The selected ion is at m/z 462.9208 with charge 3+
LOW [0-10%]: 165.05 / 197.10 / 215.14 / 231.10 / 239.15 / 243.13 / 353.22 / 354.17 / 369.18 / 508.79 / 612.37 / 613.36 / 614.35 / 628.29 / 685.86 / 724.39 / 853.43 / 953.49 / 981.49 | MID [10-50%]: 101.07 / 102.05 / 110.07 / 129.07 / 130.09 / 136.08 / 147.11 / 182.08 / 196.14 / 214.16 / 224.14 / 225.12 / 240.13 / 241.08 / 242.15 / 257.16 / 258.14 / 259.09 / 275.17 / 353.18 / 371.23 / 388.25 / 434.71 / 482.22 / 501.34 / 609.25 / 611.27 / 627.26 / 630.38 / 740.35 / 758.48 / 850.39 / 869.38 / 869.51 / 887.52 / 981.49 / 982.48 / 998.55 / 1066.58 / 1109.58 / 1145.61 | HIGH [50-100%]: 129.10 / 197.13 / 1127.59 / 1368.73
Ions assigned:
147.11 → y1
275.17 → y2
388.25 → y3
501.34 → y4
630.38 → y5
758.48 → y6
887.52 → y7
508.79 → y8++
1145.61 → y9
242.15 → b2
129.10 → y1-H2O
130.09 → y1-NH3
257.16 → y2-H2O
258.14 → y2-NH3
371.23 → y3-NH3
612.37 → y5-H2O
613.36 → y5-NH3
869.51 → y7-H2O
998.55 → y8-H2O
1127.59 → y9-H2O
224.14 → b2-H2O
225.12 → b2-NH3
353.18 → b3-H2O
354.17 → b3-NH3
482.22 → b4-H2O
611.27 → b5-H2O
740.35 → b6-NH3
869.38 → b7-NH3
434.71 → b7-H2O++
981.49 → b8-H2O
982.48 → b8-NH3
101.07 → a1
214.16 → a2
215.14 → int LE-CO
231.10 → int EE-CO
241.08 → int EE-H2O
243.13 → int LE
259.09 → int EE
102.05 → imm. E
Best match: QLEEEKEILQK
Assignment confidence: almost certain, 99%
PTMs: none | Elemental formula: C60H103N15O22 | Mass error: +0.3 ppm | Explained intensity: 65% | Cleavages seen: 9 of 10

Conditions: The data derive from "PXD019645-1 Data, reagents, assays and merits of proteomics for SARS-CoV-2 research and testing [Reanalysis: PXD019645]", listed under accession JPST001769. Protein cleavage by trypsin. Analysis was carried out on Orbitrap Fusion Lumos.